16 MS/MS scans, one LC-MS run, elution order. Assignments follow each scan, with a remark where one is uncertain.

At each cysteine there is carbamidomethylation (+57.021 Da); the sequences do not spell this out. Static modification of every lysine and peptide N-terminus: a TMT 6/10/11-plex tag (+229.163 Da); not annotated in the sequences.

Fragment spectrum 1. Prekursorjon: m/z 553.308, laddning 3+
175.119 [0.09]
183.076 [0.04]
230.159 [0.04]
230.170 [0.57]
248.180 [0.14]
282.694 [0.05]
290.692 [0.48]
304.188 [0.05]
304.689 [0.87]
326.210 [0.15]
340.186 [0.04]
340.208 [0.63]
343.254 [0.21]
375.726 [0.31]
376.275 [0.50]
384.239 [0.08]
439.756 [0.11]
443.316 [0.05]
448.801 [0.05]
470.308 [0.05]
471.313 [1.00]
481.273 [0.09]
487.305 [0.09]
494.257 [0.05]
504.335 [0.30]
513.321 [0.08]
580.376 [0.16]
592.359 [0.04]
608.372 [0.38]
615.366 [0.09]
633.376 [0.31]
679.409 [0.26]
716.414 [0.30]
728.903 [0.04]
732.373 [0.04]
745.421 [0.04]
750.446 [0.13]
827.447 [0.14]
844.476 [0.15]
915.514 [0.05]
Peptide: LQHAAQM[Oxidation]EQK
Assignment confidence: almost certain
Alternative assignments: -
Calculated monoisotopic mass: 1656.9023 Da
Matched intensity: 79%
Bond coverage: 9 of 9
Taxon: Homo sapiens
Peaks accounted for: cleaved tag 230.17 | b3^2 304.69 | b4^2 340.21 | b1 343.25 | b5^2 375.73 | y1 376.28 | b6^2 439.76 | a2 443.32 | b2 471.31 | y2-NH3 487.31 | y2 504.34 | a3 580.38 | b3 608.37 | y3-H2O 615.37 | y3 633.38 | b4 679.41 | y4-CH4SO 716.41 | b5 750.45 | y5-CH4SO 844.48 | y6-CH4SO 915.51

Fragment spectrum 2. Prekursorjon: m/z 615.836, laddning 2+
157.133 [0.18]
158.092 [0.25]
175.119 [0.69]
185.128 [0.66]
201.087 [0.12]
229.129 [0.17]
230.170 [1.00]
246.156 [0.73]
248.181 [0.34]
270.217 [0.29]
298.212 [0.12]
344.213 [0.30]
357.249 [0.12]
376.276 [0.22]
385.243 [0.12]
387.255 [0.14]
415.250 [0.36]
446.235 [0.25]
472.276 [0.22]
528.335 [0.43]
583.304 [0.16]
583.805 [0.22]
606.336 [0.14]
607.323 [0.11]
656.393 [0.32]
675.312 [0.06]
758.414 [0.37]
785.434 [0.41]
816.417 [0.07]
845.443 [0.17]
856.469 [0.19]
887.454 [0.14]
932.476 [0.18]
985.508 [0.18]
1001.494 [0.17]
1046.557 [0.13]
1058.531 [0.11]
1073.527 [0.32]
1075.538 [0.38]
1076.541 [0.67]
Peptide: NALQEAEAR
Assignment confidence: almost certain
Alternative assignments: -
Calculated monoisotopic mass: 1229.6567 Da
Matched intensity: 60%
Bond coverage: 8 of 8
Taxon: Homo sapiens
Peaks accounted for: AL-CO internal 157.13 | y1-NH3 158.09 | y1 175.12 | AL internal 185.13 | EA internal 201.09 | y2-NH3 229.13 | cleaved tag 230.17 | y2 246.16 | b1 344.21 | a2 387.26 | b2 415.25 | y4 446.24 | b3 528.34 | prec-NH3^2 607.32 | b4 656.39 | b5 785.43 | y7 816.42 | b6 856.47 | y8 887.45 | b7 985.51

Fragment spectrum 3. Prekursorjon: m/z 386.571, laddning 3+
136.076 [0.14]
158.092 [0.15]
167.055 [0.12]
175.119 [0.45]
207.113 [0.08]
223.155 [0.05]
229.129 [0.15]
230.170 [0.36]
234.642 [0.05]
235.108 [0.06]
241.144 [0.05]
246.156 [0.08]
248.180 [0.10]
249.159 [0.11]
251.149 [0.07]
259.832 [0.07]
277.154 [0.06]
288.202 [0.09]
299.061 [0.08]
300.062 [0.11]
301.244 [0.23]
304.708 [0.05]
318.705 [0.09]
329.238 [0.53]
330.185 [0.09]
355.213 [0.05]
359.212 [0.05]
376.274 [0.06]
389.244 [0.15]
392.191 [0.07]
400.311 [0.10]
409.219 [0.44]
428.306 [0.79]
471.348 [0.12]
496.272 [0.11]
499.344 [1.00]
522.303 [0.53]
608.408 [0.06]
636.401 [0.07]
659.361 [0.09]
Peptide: VVAHLYAR
Assignment confidence: almost certain
Alternative assignments: -
Calculated monoisotopic mass: 1156.6920 Da
Matched intensity: 84%
Bond coverage: 7 of 7
Taxon: Homo sapiens
Peaks accounted for: imm. Y 136.08 | y1-NH3 158.09 | y1 175.12 | YA-CO internal 207.11 | HL-CO internal 223.16 | y2-NH3 229.13 | cleaved tag 230.17 | YA internal 235.11 | y2 246.16 | LY-CO internal 249.16 | HL internal 251.15 | LY internal 277.15 | a1 301.24 | b4^2 318.71 | b1 329.24 | y5^2 330.19 | y3-NH3 392.19 | a2 400.31 | y3 409.22 | b2 428.31 | a3 471.35 | b3 499.34 | y4 522.30 | a4 608.41 | b4 636.40 | y5 659.36

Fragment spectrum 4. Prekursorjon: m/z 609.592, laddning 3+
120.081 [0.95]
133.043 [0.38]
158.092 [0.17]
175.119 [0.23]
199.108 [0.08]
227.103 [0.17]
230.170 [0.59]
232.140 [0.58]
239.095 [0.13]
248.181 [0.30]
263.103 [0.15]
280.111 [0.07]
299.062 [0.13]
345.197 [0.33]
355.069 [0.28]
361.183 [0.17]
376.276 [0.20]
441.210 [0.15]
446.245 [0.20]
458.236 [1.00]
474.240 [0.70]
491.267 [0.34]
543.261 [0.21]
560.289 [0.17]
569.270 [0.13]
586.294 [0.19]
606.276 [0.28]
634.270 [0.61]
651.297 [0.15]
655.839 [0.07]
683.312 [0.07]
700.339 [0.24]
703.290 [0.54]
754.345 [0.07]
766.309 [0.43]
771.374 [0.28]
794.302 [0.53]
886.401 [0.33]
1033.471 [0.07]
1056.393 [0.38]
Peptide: DECCFDANQPEGR
Assignment confidence: almost certain
Alternative assignments: -
Calculated monoisotopic mass: 1825.7562 Da
Matched intensity: 79%
Bond coverage: 12 of 12
Taxon: Homo sapiens
Peaks accounted for: imm. F 120.08 | imm. C(cam) 133.04 | y1-NH3 158.09 | y1 175.12 | PE-CO internal 199.11 | PE internal 227.10 | cleaved tag 230.17 | y2 232.14 | FD internal 263.10 | b1 345.20 | y3 361.18 | y4-NH3 441.21 | a2 446.25 | y4 458.24 | b2 474.24 | y5-NH3 569.27 | y5 586.29 | a3 606.28 | b3 634.27 | y6-NH3 683.31 | y6 700.34 | y7-NH3 754.35 | a4 766.31 | y7 771.37 | b4 794.30 | y8 886.40 | y9 1033.47 | b6 1056.39

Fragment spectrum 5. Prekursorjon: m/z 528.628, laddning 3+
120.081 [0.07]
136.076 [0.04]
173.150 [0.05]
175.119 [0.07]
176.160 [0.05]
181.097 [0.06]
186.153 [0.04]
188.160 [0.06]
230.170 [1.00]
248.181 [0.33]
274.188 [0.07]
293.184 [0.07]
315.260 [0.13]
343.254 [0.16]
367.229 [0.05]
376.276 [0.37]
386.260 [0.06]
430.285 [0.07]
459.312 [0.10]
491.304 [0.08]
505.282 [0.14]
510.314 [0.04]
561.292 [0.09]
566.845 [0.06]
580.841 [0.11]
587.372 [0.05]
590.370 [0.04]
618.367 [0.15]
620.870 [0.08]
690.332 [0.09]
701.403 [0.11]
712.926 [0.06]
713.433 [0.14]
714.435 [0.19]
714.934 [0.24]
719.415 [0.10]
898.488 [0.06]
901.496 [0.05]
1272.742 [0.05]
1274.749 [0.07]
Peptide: SSTITVDQM[Oxidation]K
Assignment confidence: highly likely
Alternative assignments: -
Calculated monoisotopic mass: 1582.8642 Da
Matched intensity: 43%
Bond coverage: 4 of 9
Taxon: Homo sapiens
Peaks accounted for: cleaved tag 230.17 | y1 376.28 | y2-CH4SO 459.31 | b3 505.28 | y3-CH4SO 587.37 | a4 590.37 | b4 618.37 | b5-H2O 701.40 | b5 719.42

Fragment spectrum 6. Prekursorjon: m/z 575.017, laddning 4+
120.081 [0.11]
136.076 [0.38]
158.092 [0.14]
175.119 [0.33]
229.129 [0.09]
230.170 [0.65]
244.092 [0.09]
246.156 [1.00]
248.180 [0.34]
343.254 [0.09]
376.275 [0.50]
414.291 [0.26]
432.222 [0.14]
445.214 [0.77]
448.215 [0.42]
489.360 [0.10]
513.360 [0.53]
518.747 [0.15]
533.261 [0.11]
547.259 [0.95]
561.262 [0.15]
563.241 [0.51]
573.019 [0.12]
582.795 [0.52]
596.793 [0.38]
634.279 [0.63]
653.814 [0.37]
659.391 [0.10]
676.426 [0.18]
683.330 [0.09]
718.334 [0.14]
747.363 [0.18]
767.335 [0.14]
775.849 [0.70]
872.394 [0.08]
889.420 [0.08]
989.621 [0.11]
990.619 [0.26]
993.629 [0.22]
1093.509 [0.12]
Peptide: GDRSEDFGVNEDLADSDAR
Assignment confidence: almost certain
Alternative assignments: -
Calculated monoisotopic mass: 2296.0407 Da
Matched intensity: 66%
Bond coverage: 12 of 18
Taxon: Homo sapiens
Peaks accounted for: imm. F 120.08 | y1-NH3 158.09 | y1 175.12 | y2-NH3 229.13 | cleaved tag 230.17 | NE internal 244.09 | y2 246.16 | b6^2 445.21 | y4 448.22 | b7^2 518.75 | b8^2 547.26 | y5 563.24 | b9^2 596.79 | y6 634.28 | b10^2 653.81 | b11^2 718.33 | y7 747.36 | b12-NH3^2 767.34 | b12^2 775.85 | b6-NH3 872.39 | b6 889.42 | b8 1093.51

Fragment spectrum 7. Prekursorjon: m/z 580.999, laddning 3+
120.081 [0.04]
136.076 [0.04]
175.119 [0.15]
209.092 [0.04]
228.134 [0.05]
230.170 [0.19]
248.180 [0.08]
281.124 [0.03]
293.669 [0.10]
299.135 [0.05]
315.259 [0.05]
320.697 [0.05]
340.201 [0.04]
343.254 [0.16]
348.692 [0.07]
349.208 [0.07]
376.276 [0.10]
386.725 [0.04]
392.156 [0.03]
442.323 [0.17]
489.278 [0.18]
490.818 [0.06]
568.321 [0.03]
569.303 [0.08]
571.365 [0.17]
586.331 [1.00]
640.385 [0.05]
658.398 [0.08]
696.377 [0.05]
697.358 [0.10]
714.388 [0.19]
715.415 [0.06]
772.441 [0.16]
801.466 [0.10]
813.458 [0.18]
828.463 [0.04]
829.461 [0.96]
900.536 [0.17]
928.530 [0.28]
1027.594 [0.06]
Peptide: VVESGGGLVQPGGSLR
Assignment confidence: highly likely
Alternative assignments: -
Calculated monoisotopic mass: 1739.9733 Da
Matched intensity: 53%
Bond coverage: 5 of 15
Peaks accounted for: y1 175.12 | VQ internal 228.13 | cleaved tag 230.17 | y6^2 293.67 | PGGS internal 299.14 | y7-H2O^2 348.69 | y5 489.28 | y6-H2O 568.32 | y6-NH3 569.30 | y6 586.33 | y7-H2O 696.38 | y7-NH3 697.36 | y7 714.39 | y8 813.46 | a8 900.54 | b8 928.53 | b9 1027.59

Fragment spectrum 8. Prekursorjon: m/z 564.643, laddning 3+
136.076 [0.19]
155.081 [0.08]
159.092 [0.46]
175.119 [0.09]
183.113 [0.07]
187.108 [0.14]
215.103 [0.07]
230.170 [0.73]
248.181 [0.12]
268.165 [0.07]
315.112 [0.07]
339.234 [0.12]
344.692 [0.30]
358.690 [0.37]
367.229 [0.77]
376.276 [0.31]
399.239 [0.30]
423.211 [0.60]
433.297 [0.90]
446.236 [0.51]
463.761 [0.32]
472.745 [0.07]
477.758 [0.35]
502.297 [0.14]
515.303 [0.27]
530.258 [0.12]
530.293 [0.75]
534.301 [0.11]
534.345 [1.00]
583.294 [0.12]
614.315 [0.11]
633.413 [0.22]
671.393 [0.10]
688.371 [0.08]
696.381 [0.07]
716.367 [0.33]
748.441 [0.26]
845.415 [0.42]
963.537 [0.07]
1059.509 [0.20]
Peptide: HYWEVDVTGK
Assignment confidence: almost certain
Alternative assignments: -
Calculated monoisotopic mass: 1690.9085 Da
Matched intensity: 72%
Bond coverage: 9 of 9
Taxon: Homo sapiens
Peaks accounted for: imm. Y 136.08 | imm. W 159.09 | VD-CO internal 187.11 | VD internal 215.10 | cleaved tag 230.17 | a1 339.23 | b3^2 358.69 | b1 367.23 | y1 376.28 | b4^2 423.21 | y2 433.30 | b5^2 472.75 | a2 502.30 | b6^2 530.26 | b2 530.29 | y3 534.35 | y4 633.41 | a3 688.37 | b3 716.37 | y5 748.44 | b4 845.42 | b6 1059.51
Another precursor seems to contribute: LGDVGM[Oxidation]AELCPGLLHPSSR, charge 4, m/z 564.30; its peaks: y1 175.12 | y4 446.24 | b3 515.30 | y5 583.29 | b5 671.39 | y6 696.38 | y9 963.54

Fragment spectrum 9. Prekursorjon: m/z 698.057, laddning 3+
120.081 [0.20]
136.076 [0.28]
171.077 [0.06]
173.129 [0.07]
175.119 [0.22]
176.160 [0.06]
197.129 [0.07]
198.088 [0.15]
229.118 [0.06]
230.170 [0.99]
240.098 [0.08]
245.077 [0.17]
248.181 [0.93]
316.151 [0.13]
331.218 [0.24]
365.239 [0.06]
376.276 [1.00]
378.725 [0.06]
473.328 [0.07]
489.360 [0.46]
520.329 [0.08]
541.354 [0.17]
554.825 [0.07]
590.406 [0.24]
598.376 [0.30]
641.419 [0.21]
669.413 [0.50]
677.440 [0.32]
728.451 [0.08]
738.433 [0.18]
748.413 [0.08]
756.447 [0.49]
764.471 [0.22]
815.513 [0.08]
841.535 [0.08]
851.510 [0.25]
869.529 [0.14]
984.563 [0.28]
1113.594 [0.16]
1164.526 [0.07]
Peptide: TPLGASLDEQSSSTLK
Assignment confidence: almost certain
Alternative assignments: -
Calculated monoisotopic mass: 2091.1465 Da
Matched intensity: 71%
Bond coverage: 14 of 15
Taxon: Homo sapiens
Peaks accounted for: LD internal 229.12 | cleaved tag 230.17 | DE internal 245.08 | SLD internal 316.15 | b1 331.22 | y1 376.28 | y2 489.36 | b3 541.35 | y3 590.41 | b4 598.38 | a5 641.42 | b5 669.41 | y4 677.44 | a6 728.45 | b6-H2O 738.43 | b6 756.45 | y5 764.47 | a7 841.54 | y6 851.51 | b7 869.53 | b8 984.56 | b9 1113.59

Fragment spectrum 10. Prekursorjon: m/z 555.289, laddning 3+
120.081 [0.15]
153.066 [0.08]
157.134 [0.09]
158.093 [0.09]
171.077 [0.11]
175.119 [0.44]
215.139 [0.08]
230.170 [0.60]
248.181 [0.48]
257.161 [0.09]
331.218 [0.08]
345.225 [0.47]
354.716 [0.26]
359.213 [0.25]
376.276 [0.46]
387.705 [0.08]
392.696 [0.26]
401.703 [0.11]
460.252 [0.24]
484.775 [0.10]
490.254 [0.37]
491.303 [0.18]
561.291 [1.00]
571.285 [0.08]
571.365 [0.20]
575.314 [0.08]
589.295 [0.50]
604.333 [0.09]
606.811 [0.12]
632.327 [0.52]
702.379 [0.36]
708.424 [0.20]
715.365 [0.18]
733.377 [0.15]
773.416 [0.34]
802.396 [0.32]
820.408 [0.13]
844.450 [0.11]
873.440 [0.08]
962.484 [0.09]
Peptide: EMAATSAAIEDAVR
Assignment confidence: almost certain
Alternative assignments: -
Calculated monoisotopic mass: 1662.8450 Da
Matched intensity: 69%
Bond coverage: 12 of 13
Taxon: Homo sapiens
Peaks accounted for: y1-NH3 158.09 | y1 175.12 | cleaved tag 230.17 | y2-NH3 257.16 | a1 331.22 | y3 345.23 | b1 359.21 | y4 460.25 | b2 490.25 | b3 561.29 | y5-H2O 571.29 | y5 589.30 | a4 604.33 | b4 632.33 | y6 702.38 | b5-H2O 715.37 | b5 733.38 | y7 773.42 | b6-H2O 802.40 | b6 820.41 | y8 844.45 | b7-H2O 873.44 | b8 962.48

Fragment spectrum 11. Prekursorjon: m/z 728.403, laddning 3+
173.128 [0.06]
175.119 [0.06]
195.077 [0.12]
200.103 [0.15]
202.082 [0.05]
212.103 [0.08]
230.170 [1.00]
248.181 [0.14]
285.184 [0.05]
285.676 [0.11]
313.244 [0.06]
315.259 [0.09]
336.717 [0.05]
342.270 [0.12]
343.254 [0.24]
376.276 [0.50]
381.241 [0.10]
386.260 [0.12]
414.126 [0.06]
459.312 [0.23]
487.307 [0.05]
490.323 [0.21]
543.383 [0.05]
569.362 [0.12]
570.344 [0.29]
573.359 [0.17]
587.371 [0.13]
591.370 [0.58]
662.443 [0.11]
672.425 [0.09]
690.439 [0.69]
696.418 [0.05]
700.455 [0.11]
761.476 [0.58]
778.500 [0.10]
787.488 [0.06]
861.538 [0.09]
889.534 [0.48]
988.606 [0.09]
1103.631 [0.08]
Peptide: IFTVAQVDDNSIQM[Oxidation]K
Assignment confidence: highly likely
Alternative assignments: -
Calculated monoisotopic mass: 2182.1710 Da
Matched intensity: 76%
Bond coverage: 9 of 14
Taxon: Homo sapiens
Peaks accounted for: AQ internal 200.10 | NS internal 202.08 | cleaved tag 230.17 | a1 315.26 | b1 343.25 | y1 376.28 | y2-CH4SO 459.31 | b2 490.32 | b3-H2O 573.36 | y3-CH4SO 587.37 | b3 591.37 | a4 662.44 | b4-H2O 672.43 | b4 690.44 | y4-CH4SO 700.46 | b5 761.48 | y5-CH4SO 787.49 | a6 861.54 | b6 889.53 | b7 988.61 | b8 1103.63

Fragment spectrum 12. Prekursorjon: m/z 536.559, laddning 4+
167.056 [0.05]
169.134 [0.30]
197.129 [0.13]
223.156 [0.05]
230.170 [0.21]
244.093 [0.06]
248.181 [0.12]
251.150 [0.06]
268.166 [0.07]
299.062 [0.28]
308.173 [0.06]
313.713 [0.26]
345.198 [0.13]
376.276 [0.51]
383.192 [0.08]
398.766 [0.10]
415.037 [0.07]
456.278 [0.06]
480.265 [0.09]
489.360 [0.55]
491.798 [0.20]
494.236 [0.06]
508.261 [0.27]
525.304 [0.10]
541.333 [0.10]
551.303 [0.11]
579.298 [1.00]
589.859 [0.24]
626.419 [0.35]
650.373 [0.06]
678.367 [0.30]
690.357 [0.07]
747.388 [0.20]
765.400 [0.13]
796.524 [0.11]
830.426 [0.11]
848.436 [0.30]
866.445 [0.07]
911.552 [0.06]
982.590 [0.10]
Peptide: DYAVSTVPVADGLHLK
Assignment confidence: almost certain
Alternative assignments: -
Calculated monoisotopic mass: 2142.2090 Da
Matched intensity: 88%
Bond coverage: 14 of 15
Taxon: Homo sapiens
Peaks accounted for: VP-CO internal 169.13 | VP internal 197.13 | LH-CO internal 223.16 | cleaved tag 230.17 | ADG internal 244.09 | LH internal 251.15 | PVA internal 268.17 | GLH internal 308.17 | y3^2 313.71 | b1 345.20 | y1 376.28 | PVAD internal 383.19 | y5^2 398.77 | y6^2 456.28 | a2 480.27 | y2 489.36 | y7^2 491.80 | b2 508.26 | y8^2 541.33 | a3 551.30 | b3 579.30 | y9^2 589.86 | y3 626.42 | a4 650.37 | b4 678.37 | b5-H2O 747.39 | b5 765.40 | y5 796.52 | b6-H2O 848.44 | b6 866.45 | y6 911.55 | y7 982.59

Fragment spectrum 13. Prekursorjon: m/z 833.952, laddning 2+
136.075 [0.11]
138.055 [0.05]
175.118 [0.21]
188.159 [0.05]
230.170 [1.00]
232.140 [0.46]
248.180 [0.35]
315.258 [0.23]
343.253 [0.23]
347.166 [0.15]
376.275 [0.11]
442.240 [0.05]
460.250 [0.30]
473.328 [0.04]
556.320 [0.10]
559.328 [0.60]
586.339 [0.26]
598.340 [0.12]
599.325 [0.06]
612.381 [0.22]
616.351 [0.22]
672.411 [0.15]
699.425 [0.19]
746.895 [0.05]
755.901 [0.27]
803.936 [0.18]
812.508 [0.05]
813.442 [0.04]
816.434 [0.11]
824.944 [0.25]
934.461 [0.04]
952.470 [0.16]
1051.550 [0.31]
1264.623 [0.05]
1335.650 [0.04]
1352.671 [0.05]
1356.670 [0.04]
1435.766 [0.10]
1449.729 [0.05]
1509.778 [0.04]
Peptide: ITDLYTDLRDGR
Assignment confidence: almost certain
Alternative assignments: -
Calculated monoisotopic mass: 1665.8889 Da
Matched intensity: 60%
Bond coverage: 7 of 11
Taxon: Homo sapiens
Peaks accounted for: imm. Y 136.08 | y1 175.12 | cleaved tag 230.17 | y2 232.14 | a1 315.26 | b1 343.25 | y3 347.17 | LRDG internal 442.24 | b3 559.33 | y5-H2O 598.34 | y5-NH3 599.33 | y5 616.35 | b4 672.41 | b11^2 746.90 | prec-H2O^2 824.94 | b7 1051.55 | b10 1435.77

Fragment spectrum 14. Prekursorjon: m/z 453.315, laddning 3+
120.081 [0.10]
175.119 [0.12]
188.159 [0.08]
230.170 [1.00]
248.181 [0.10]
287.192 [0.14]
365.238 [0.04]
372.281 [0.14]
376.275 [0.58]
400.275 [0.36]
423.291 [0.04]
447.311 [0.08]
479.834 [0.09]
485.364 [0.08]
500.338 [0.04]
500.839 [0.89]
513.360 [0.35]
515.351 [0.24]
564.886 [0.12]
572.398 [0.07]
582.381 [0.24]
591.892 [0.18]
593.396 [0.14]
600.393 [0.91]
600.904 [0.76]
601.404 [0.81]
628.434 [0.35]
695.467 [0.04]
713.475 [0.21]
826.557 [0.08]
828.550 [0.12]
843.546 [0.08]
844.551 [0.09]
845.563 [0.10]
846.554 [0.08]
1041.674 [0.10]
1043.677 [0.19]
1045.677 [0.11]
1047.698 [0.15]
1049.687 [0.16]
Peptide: GLLSILRK
Assignment confidence: almost certain
Alternative assignments: -
Calculated monoisotopic mass: 1356.9223 Da
Matched intensity: 54%
Bond coverage: 7 of 7
Taxon: Homo sapiens
Peaks accounted for: cleaved tag 230.17 | b1 287.19 | a2 372.28 | y1 376.28 | b2 400.28 | y5^2 423.29 | prec-H2O^3 447.31 | y6^2 479.83 | a3 485.36 | b3 513.36 | y2-NH3 515.35 | a4 572.40 | b4-H2O 582.38 | b4 600.39 | y3-NH3 628.43 | b5-H2O 695.47 | b5 713.48 | b6 826.56 | y5-NH3 828.55

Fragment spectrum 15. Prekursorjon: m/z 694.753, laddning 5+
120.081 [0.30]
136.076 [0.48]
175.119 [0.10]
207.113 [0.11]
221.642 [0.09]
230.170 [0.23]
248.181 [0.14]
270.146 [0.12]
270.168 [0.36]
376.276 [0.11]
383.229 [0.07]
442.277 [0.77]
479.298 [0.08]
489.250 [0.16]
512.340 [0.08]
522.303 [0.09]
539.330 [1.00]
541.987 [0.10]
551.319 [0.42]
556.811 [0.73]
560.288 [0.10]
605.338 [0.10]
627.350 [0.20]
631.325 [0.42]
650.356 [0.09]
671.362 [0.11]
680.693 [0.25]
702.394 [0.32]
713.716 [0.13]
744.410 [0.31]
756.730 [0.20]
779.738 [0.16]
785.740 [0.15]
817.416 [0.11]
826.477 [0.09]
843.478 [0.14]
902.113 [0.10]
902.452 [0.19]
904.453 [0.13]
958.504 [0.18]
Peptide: SGDAAIVDMVPGKPM[Oxidation]CVESFSDYPPLGR
Assignment confidence: about even
Alternative assignments: SGDAAIVDM[Oxidation]VPGKPMCVESFSDYPPLGR - less likely
The doubt is over which residue is modified.
Peaks accounted for (top candidate): imm. F 120.08 | imm. Y 136.08 | y1 175.12 | y4^2 221.64 | cleaved tag 230.17 | y5^2 270.17 | y4 442.28 | b3 489.25 | PGK internal 512.34 | y5-NH3 522.30 | y5 539.33 | b4 560.29 | b5 631.33 | y6 702.39 | b6 744.41 | y7 817.42 | b7 843.48 | y8 904.45 | b8 958.50

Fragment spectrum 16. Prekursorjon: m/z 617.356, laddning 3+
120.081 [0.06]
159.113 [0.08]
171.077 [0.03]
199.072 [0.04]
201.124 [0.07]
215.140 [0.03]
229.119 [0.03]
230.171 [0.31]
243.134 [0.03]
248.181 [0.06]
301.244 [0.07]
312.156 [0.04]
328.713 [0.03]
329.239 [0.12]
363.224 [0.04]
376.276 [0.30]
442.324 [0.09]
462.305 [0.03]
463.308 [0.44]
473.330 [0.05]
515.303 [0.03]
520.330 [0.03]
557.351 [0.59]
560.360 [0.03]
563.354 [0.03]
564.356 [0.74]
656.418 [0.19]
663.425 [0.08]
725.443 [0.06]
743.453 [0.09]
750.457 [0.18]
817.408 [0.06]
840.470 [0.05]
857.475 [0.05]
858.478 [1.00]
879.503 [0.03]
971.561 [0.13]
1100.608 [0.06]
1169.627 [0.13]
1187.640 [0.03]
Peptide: VLDVSDLESVTSK
Assignment confidence: almost certain
Alternative assignments: -
Calculated monoisotopic mass: 1849.0450 Da
Matched intensity: 88%
Bond coverage: 12 of 12
Taxon: Homo sapiens
Peaks accounted for: VT internal 201.12 | LE-CO internal 215.14 | LD internal 229.12 | cleaved tag 230.17 | LE internal 243.13 | a1 301.24 | b1 329.24 | y1 376.28 | b2 442.32 | y2 463.31 | b3 557.35 | y3 564.36 | b4 656.42 | y4 663.43 | b5-H2O 725.44 | b5 743.45 | y5 750.46 | b6-H2O 840.47 | b6 858.48 | y6 879.50 | b7 971.56 | b8 1100.61 | b9-H2O 1169.63 | b9 1187.64

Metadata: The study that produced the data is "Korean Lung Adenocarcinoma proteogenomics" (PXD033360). Organism of origin: Homo sapiens. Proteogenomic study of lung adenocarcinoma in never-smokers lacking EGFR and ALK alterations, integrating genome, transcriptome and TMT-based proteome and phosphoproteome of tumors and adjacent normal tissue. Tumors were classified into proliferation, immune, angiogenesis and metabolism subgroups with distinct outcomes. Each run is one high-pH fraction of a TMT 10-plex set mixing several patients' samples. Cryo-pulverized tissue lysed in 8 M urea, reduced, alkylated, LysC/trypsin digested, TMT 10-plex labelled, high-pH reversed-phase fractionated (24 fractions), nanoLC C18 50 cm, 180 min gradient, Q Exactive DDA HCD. The proteins were cleaved with trypsin. Instrument: Q Exactive (fragmentation by HCD).